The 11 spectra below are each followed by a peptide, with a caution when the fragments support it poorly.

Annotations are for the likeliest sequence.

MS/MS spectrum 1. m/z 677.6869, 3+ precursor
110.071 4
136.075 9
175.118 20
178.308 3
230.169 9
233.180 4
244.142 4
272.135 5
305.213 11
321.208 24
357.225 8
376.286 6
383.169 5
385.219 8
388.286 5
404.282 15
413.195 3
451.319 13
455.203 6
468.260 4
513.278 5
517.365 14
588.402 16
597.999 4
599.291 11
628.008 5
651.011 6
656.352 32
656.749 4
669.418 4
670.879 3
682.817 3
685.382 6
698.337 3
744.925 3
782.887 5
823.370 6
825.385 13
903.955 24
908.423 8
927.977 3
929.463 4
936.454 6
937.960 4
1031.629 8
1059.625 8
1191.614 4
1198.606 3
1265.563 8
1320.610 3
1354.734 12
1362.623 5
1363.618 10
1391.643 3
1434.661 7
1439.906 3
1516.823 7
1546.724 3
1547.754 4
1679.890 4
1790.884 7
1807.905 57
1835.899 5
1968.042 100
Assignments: nothing assigned
Best match: no peptide assigned
Measured neutral mass: 2030.039 Da

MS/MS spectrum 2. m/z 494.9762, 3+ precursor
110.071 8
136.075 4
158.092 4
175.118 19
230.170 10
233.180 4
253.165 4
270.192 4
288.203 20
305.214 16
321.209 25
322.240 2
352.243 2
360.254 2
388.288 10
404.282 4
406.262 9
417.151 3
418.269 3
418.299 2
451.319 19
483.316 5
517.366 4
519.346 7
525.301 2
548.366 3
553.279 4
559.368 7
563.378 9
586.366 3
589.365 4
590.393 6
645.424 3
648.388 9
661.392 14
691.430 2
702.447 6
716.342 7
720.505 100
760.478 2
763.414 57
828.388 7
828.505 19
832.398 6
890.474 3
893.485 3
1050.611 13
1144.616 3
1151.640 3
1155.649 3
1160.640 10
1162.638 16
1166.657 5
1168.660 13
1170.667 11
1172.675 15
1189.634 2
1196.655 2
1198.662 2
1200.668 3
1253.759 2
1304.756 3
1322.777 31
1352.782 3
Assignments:
y1 +K[+304.2071]: 451.319
y3 +LR: 720.505
y4^2+ +D: 418.269
b1 +[+304.2071]-T: 406.262
b2 +L: 519.346
b3 +E: 648.388
b4 +D: 763.414
y2-NH3: 590.393
y3-NH3^2+: 352.243
tag ion: 305.214
Best match: [+304.2071]-TLEDLRK[+304.2071] (75%); else anything else (25%)
Measured neutral mass: 1481.907 Da

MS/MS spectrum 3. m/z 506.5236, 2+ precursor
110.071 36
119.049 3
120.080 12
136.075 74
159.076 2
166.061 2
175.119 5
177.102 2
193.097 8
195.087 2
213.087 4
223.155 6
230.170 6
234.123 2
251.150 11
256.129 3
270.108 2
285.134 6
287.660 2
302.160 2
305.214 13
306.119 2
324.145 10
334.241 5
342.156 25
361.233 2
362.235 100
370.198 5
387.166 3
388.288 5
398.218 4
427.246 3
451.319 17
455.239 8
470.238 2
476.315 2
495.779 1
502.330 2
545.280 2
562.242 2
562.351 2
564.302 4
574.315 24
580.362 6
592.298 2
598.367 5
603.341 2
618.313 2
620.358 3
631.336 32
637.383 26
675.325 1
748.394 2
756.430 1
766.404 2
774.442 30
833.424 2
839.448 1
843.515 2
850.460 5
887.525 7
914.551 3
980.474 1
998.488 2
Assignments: nothing assigned
Best match: unassigned
Measured neutral mass: 1011.033 Da

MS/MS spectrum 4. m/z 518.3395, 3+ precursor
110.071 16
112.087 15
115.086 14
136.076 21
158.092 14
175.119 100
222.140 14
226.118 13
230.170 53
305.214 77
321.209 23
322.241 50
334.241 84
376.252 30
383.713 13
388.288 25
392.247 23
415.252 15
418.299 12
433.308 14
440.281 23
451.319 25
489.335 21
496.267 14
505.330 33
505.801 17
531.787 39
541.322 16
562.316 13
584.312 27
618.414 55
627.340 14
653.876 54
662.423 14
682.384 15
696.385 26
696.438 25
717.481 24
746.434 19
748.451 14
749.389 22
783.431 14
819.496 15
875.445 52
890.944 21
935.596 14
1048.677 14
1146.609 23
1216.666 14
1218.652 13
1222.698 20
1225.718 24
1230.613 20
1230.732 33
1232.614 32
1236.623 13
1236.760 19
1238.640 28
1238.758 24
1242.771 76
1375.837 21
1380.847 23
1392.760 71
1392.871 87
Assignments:
y1 +R: 175.119
y5: 935.596
y6 +L: 1048.677
b1 +[+304.2071]-S: 392.247
b2 +L: 505.330
b3 +L: 618.414
b4 +V: 717.481
y1-NH3: 158.092
y4-NH3: 819.496
R-NH3 immonium: 112.087
tag ion: 305.214
Best match: [+304.2071]-SLLVQTK[+304.2071]R (75%); else anything else (25%)
Measured neutral mass: 1551.997 Da

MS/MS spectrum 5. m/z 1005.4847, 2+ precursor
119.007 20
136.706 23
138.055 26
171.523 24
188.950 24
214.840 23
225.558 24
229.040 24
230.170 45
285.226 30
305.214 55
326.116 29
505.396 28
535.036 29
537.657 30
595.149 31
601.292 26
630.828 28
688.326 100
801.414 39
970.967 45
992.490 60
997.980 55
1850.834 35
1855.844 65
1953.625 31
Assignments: nothing assigned
Best match: no peptide assigned
Measured neutral mass: 2008.955 Da

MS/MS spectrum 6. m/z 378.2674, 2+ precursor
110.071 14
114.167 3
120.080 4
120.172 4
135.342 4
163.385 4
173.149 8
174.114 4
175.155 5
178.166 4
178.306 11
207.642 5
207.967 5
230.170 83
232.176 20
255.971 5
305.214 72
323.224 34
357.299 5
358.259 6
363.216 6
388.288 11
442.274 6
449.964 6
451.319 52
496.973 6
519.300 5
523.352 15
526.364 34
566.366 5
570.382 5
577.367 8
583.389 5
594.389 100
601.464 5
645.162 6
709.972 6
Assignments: nothing assigned
Best match: not identified
Measured neutral mass: 754.520 Da

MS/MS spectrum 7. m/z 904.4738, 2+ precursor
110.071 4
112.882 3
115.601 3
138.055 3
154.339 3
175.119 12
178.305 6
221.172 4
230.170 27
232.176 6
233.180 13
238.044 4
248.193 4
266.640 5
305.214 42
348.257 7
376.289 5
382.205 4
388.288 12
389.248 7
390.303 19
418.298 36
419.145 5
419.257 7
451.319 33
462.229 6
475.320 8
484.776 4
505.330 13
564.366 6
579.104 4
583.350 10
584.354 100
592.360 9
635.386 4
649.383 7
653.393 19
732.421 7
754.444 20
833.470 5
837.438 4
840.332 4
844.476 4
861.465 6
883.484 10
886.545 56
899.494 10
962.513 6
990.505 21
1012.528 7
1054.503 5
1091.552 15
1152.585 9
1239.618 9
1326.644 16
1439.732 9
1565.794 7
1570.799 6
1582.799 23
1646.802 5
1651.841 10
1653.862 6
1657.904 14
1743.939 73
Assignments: nothing assigned
Best match: unknown
Measured neutral mass: 1806.933 Da

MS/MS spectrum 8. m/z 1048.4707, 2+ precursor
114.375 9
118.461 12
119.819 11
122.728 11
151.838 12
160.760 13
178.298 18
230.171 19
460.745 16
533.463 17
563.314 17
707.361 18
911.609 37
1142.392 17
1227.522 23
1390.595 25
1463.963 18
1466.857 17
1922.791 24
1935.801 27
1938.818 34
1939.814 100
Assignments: nothing assigned
Best match: unassigned
Measured neutral mass: 2094.927 Da

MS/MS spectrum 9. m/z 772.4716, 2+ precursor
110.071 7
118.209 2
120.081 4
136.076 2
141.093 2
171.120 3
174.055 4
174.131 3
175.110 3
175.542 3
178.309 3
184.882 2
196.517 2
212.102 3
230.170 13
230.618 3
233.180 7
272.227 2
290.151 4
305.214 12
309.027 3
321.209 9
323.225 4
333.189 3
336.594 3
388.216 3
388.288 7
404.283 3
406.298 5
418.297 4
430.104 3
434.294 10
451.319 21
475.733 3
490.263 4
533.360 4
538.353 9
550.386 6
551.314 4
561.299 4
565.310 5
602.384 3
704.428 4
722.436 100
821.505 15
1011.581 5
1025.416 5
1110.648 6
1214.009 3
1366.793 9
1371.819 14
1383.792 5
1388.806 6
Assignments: nothing assigned
Best match: unknown
Measured neutral mass: 1542.929 Da

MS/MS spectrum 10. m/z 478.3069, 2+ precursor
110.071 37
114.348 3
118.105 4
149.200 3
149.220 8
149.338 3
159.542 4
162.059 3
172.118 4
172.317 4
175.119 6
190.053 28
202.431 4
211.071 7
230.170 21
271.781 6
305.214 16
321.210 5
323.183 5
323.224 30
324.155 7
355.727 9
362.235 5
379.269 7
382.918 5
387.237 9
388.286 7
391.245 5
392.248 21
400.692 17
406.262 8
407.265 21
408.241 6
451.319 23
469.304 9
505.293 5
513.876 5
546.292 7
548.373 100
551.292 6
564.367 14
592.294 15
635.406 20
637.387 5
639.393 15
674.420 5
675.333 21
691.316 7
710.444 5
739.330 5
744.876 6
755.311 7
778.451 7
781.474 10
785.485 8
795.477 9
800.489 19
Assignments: nothing assigned
Best match: unassigned
Measured neutral mass: 954.599 Da

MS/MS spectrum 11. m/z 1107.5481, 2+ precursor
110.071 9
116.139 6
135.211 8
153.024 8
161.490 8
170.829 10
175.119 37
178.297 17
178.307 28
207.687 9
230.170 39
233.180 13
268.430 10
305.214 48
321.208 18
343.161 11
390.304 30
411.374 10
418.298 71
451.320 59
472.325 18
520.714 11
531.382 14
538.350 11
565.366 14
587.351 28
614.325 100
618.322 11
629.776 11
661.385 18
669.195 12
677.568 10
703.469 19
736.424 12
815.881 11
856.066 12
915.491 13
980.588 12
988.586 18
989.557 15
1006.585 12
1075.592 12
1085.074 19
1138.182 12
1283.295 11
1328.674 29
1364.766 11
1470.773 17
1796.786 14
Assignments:
y1 +R: 175.119
y4 +ILA: 472.325
y5 +D: 587.351
y8 +VND: 915.491
y12: 1328.674
y16: 1796.786
b1 +[+304.2071]-I: 418.298
b2 +F: 565.366
a1: 390.304
int. NEV: 343.161
tag ion: 305.214
Best match: [+304.2071]-IFC[+45.9877]GDLGNEVNDDILAR (85%); else anything else (15%)
Measured neutral mass: 2213.082 Da

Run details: Species of origin: Mus musculus. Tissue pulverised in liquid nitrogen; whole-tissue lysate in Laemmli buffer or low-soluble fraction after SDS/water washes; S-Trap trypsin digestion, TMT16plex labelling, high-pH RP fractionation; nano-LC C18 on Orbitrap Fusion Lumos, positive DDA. The digestion used trypsin. Note that the instrument was Orbitrap Fusion Lumos.